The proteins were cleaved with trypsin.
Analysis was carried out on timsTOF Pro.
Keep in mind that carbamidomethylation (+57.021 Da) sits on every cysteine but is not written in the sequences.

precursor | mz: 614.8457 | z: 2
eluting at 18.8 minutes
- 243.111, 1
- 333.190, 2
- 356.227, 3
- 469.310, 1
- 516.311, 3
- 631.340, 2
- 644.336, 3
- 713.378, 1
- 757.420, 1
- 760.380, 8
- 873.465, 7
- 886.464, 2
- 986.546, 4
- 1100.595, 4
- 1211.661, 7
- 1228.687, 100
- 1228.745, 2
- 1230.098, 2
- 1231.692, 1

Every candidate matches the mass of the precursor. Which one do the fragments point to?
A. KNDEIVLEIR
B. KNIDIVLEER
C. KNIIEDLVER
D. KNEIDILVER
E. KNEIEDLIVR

Answer: C

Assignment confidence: 0.99
Fragment matches:
ion	m/z
b3	356.23
b4	469.31
y4	516.31
y5	631.34
b6	713.38
y6	760.38
y7	873.47
y8	986.55
y9	1100.60
parent	1228.69